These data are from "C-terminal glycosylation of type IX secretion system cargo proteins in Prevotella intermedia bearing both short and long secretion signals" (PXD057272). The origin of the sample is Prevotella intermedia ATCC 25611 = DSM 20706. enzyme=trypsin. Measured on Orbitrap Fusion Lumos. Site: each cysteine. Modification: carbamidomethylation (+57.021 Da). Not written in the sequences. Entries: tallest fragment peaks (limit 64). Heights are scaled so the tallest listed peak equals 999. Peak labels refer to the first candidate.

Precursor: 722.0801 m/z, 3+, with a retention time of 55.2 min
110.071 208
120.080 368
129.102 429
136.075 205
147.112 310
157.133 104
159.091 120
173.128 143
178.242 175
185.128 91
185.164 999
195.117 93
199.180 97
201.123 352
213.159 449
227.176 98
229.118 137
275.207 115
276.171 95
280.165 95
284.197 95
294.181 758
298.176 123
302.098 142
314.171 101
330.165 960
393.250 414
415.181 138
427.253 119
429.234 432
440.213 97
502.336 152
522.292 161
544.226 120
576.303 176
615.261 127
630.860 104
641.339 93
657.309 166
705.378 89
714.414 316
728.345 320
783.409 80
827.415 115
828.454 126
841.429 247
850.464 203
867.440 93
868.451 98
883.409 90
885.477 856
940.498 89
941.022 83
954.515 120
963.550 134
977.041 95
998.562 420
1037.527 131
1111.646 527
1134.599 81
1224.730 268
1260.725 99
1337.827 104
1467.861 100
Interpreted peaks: 147.112 y1; 275.207 y2; 502.336 y4; 714.414 y6; 828.454 y7; 885.477 y8; 998.562 y9; 1111.646 y10; 1224.730 y11; 941.022 y17^2+; 213.159 b2; 284.197 b3; 827.415 b8; 940.498 b9; 129.102 y1-H2O; 868.451 y8-NH3; 185.164 a2; 302.098 internal ADD; 314.171 internal IAE; 415.181 internal LADD; 427.253 internal IAEL; 440.213 internal PDNI
Proposed peptides:
1. VLADDIAELILIGNPDNIKK: 0.99
Calculated mass: 2163.2151 Da | Matched intensity: 43% | Protein: Phosphate acetyltransferase (pta, A0A2A6EL80) | Location: 35-54 | Neutral mass: 2163.218 Da